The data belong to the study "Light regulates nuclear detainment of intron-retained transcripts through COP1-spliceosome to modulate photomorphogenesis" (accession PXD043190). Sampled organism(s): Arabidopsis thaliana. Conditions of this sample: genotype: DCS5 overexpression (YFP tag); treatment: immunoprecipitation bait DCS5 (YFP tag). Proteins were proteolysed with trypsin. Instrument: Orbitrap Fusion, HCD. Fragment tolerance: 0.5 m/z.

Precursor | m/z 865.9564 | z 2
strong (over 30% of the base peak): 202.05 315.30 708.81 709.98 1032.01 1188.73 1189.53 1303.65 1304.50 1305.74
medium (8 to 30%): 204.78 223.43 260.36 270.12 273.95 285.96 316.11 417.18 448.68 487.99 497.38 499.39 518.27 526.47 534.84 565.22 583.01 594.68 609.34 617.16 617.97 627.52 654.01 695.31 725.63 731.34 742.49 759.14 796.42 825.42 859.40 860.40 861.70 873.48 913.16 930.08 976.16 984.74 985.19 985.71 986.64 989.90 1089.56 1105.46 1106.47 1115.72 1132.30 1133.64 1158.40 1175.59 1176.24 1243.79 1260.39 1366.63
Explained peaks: 260.36 -> y2, 742.49 -> y6, 984.74 -> y8, 1188.73 -> y10, 1303.65 -> y11, 708.81 -> y12++, 202.05 -> b2, 315.30 -> b3, 860.40 -> b8, 526.47 -> b5-NH3, 1304.50 -> y11 isotope
Match: SNLLDGFIENRPDLK
Confidence in the match: 0.98
Chemical formula: C76H123N21O25
Theoretical neutral mass: 1729.8999 Da
Matched intensity: 36%
Cleavages seen: 8 of 14
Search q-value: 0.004
Neutral mass: 1729.898 Da
Stretches of unproven order: S1-N2, G6-F7, N10-D13, L14-K15